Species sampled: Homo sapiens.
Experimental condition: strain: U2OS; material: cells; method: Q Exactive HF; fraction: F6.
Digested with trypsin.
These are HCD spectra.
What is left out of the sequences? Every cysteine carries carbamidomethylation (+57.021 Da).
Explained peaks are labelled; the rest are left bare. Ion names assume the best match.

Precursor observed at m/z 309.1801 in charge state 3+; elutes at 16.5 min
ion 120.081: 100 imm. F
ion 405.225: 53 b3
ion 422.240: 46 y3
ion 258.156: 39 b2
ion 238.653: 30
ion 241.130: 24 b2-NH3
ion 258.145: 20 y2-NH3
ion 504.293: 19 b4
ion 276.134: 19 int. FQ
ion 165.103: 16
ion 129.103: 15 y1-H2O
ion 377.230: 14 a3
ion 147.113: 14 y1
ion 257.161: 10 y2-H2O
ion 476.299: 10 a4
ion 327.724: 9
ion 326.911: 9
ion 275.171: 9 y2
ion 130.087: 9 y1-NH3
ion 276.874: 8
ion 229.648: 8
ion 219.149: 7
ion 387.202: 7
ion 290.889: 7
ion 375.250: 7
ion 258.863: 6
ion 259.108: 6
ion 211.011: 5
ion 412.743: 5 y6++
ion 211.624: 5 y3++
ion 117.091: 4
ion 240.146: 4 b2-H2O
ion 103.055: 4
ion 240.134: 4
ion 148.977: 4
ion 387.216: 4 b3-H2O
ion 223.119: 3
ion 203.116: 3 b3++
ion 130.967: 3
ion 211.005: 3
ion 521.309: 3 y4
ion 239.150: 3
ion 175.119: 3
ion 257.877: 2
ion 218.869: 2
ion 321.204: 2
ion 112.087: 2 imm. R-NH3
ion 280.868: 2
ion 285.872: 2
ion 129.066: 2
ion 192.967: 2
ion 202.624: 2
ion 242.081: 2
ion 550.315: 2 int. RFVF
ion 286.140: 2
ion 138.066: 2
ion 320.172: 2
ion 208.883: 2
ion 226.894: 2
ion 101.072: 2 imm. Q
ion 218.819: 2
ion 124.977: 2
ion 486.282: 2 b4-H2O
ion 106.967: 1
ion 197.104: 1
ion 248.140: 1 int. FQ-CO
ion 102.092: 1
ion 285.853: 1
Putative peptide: TRFVFQK - 99%
Molecular formula: C44H68N12O10; Mass error: +0.4 ppm; Bond coverage: 6 of 6; Protein's organism: Homo sapiens; Precursor neutral mass: 924.518 Da